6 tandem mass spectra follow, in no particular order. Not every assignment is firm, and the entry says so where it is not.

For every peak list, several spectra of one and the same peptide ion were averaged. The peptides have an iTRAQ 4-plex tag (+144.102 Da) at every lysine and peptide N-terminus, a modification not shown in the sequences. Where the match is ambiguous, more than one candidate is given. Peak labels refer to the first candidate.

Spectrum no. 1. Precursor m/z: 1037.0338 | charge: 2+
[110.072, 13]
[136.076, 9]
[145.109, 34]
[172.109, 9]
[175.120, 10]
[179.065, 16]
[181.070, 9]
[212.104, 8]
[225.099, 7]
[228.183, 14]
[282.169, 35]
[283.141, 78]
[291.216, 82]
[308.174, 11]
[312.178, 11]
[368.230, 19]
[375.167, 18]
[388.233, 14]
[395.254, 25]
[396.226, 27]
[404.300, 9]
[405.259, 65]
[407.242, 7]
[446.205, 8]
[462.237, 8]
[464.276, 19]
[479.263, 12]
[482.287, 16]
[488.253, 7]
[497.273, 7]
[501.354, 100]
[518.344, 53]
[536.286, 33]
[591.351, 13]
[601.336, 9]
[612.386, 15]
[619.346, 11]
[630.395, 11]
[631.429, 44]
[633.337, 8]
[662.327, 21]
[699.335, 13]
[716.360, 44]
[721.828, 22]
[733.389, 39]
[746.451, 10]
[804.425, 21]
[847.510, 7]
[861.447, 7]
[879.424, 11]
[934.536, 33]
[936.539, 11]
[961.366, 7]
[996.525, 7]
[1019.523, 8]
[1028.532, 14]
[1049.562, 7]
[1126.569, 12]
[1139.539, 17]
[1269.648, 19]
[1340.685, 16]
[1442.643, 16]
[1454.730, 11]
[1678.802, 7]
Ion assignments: Imm-H 110.072 | Imm-Y 136.076 | intact tag 145.109 | internal-SH 225.099 | b1 282.169 | y1 291.216 | y2-NH3 388.233 | b2 395.254 | y2 405.259 | b3-H2O 464.276 | b3 482.287 | y3 518.344 | a4 591.351 | b4-H2O 601.336 | b4 619.346 | y4 631.429 | y11-NH3 2+ 662.327 | b5-NH3 716.360 | b12 2+ 721.828 | b5 733.389 | y5 746.451 | b6 804.425 | y6 847.510 | b7 861.447 | y7 934.536 | precursor-NH3 2+ 1028.532 | y8 1049.562 | b9 1139.539 | y10 1269.648 | y11 1340.685 | b12 1442.643 | y12 1454.730
Sequences that fit:
1) HLSHNAGYDSTDILNK, 99%
Formula: C84[13C]6H141N25[15N]2O29; Monoisotopic mass: 2072.0531 Da; Source protein: T-complex protein 1 subunit eta (MAL3P3.6, O77323); Taxon: Plasmodium falciparum

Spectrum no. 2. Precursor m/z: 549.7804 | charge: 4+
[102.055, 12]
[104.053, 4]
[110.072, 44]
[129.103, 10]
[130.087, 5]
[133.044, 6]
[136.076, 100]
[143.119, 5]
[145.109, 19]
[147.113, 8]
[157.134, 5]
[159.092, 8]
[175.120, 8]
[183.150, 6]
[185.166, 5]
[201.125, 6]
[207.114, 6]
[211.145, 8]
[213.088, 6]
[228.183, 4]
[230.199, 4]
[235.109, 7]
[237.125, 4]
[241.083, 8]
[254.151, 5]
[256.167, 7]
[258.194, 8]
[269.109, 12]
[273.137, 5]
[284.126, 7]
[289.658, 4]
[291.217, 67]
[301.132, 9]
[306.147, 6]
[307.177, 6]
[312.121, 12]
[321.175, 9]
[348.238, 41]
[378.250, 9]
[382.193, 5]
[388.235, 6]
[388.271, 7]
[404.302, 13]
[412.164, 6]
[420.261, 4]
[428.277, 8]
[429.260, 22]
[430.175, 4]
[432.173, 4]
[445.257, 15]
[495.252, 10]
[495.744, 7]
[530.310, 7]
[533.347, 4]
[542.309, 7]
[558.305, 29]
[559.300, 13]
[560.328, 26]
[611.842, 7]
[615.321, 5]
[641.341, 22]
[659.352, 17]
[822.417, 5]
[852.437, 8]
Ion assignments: Imm-E 102.055 | Imm-M 104.053 | Imm-H 110.072 | Imm-Y 136.076 | intact tag 145.109 | internal-YA-CO 207.114 | a1 230.199 | internal-YA 235.109 | internal-AAL 256.167 | b1 258.194 | internal-MH 269.109 | internal-HY-CO 273.137 | y1 291.217 | internal-HY 301.132 | internal-YAA 306.147 | y2 348.238 | internal-LMH 382.193 | internal-HYE-H2O 412.164 | b3 429.260 | internal-HYE 430.175 | internal-MHY 432.173 | y3-NH3 445.257 | a4 530.310 | y4-NH3 542.309 | b4 558.305 | b4 13C 559.300 | b5-H2O 641.341 | b5 659.352 | b6 822.417
Sequences that fit:
1) IGNETYAALMHYEPNGK, 90%
Formula: C92[13C]6H150N24[15N]2O29S; Monoisotopic mass: 2195.0925 Da; Source protein: Dipeptidyl aminopeptidase 1 (DPAP1, Q8IIJ9); Taxon: Plasmodium falciparum

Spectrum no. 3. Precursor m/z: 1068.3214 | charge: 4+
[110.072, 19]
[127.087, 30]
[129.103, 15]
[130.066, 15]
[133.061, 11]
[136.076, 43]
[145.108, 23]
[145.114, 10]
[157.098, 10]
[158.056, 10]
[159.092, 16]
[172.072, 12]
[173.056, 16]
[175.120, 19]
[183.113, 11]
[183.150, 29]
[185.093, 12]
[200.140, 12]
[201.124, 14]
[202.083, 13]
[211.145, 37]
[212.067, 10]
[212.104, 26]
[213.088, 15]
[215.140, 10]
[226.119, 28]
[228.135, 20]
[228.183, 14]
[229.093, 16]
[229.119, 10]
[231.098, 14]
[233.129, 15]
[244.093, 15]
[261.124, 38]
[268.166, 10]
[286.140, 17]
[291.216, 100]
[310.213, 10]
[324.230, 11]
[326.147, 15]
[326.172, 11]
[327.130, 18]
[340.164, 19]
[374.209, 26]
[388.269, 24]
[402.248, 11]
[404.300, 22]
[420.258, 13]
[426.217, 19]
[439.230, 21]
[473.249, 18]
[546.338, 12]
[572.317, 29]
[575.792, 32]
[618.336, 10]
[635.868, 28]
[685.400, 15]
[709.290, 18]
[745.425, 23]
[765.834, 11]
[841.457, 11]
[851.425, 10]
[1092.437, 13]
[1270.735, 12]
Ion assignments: Imm-H 110.072 | Imm-Y 136.076 | intact tag 145.108 | y1 291.216 | internal-VPI 310.213 | internal-PIL 324.230 | internal-PND 327.130 | internal-PQN 340.164 | internal-IYP 374.209 | y2 404.300 | b6 2+ 426.217 | internal-PQNV 439.230 | b9 2+ 575.792 | b12 2+ 745.425 | b6 851.425
Sequences that fit:
1) HNVNNQIEGIIITEPQNVPILIYPNDIYEYTNLK, 60%

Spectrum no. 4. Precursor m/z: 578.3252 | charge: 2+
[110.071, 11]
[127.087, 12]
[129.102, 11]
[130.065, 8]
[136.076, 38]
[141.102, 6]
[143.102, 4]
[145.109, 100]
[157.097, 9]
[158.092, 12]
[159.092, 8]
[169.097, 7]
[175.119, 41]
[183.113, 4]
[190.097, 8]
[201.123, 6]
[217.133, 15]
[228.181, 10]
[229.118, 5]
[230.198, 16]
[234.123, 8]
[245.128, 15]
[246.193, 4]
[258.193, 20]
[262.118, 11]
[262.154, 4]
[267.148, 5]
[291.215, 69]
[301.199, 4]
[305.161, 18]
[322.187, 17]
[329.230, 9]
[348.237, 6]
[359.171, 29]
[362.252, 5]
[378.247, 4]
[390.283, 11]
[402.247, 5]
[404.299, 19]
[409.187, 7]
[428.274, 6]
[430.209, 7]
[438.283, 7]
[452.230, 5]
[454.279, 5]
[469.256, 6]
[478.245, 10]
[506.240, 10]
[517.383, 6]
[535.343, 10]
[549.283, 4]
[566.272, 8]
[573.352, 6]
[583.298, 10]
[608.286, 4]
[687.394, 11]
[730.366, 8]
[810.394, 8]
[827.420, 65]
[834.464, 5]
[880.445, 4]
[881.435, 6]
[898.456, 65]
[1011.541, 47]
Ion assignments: intact tag 145.109 | y1-NH3 158.092 | y1 175.119 | a1 230.198 | b1 258.193 | y2-NH3 305.161 | y2 322.187 | b2 329.230 | internal-PFN 359.171 | internal-FNF 409.187 | internal-APFN 430.209 | y3-NH3 452.230 | y3 469.256 | internal-PFNF 506.240 | y4-NH3 566.272 | b4 573.352 | y4 583.298 | b5 687.394 | y5 730.366 | y6-NH3 810.394 | y6 827.420 | b6 834.464 | y7-NH3 881.435 | y7 898.456
Sequences that fit:
1) IAPFNFFR, 99%
Formula: C55[13C]3H82N13[15N]O11; Monoisotopic mass: 1154.6358 Da

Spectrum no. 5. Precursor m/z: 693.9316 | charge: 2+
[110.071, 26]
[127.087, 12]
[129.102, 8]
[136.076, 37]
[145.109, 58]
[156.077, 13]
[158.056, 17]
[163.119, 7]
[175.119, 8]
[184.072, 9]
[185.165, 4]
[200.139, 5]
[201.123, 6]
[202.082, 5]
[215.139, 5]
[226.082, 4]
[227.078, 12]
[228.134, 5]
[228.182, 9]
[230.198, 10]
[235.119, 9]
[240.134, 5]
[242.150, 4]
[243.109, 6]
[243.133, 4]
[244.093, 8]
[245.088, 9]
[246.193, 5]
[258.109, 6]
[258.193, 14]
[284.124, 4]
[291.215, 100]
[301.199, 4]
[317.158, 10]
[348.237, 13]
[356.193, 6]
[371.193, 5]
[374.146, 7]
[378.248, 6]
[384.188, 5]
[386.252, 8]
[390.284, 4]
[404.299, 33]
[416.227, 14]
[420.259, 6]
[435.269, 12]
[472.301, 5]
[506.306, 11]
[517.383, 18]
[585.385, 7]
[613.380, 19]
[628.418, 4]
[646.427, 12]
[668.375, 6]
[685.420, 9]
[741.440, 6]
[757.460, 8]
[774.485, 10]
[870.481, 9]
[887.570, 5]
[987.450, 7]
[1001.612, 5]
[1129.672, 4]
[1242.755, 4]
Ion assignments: intact tag 145.109 | internal-NI-CO 200.139 | internal-EL-CO 215.139 | internal-NI 228.134 | a1 230.198 | internal-IQ 242.150 | internal-QN 243.109 | internal-EL 243.133 | internal-QE 258.109 | b1 258.193 | y1 291.215 | internal-QNI 356.193 | internal-IQE 371.193 | b2 386.252 | y2 404.299 | a3 472.301 | y3 517.383 | a4 585.385 | b4 613.380 | y4-H2O 628.418 | y4 646.427 | precursor-NH3 2+ 685.420 | b5 741.440 | y5-NH3 757.460 | y5 774.485 | b6 870.481 | y6 887.570 | y7 1001.612 | y8 1129.672
Sequences that fit:
1) IQNIQELLK, 99%
Formula: C57[13C]6H111N15[15N]2O17; Monoisotopic mass: 1385.8486 Da

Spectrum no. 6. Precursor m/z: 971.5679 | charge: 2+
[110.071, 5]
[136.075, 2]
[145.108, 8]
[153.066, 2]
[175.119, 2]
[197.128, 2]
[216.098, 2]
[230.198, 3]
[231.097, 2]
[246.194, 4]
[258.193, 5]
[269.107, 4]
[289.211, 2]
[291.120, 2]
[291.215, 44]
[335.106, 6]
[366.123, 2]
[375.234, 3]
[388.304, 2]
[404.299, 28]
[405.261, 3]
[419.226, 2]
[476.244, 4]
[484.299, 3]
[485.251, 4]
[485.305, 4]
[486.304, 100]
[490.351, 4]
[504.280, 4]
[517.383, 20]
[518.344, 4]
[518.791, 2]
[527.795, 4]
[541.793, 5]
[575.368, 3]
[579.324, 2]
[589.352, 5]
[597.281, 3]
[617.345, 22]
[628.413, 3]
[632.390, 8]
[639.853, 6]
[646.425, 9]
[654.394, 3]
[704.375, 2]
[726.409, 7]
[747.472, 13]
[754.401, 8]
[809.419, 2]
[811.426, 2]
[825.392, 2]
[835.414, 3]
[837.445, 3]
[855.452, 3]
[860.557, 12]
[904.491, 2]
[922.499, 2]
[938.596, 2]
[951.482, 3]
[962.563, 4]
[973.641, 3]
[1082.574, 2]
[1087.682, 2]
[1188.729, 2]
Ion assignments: Imm-H 110.071 | intact tag 145.108 | internal-TN 216.098 | a1 230.198 | internal-TE 231.097 | b1 258.193 | internal-MH 269.107 | y1 291.215 | y2 404.299 | b7-H2O 2+ 476.244 | b7 2+ 485.251 | b3 486.304 | y3 517.383 | b8 2+ 541.793 | a4 589.352 | b4 617.345 | y4-H2O 628.413 | b10-H2O 2+ 639.853 | y4 646.425 | y10-H2O 2+ 654.394 | b11-H2O 2+ 704.375 | a5 726.409 | y5 747.472 | b5 754.401 | b6-H2O 837.445 | b6 855.452 | y6 860.557 | b7-H2O 951.482 | precursor-H2O 2+ 962.563 | y7 973.641 | b8 1082.574 | y8 1087.682 | y9 1188.729
Sequences that fit:
1) LLDMHTNILTELIK, 99%
Formula: C82[13C]6H152N20[15N]2O24S; Monoisotopic mass: 1941.1213 Da

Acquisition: Sample organism: Plasmodium falciparum. Fragmented by HCD.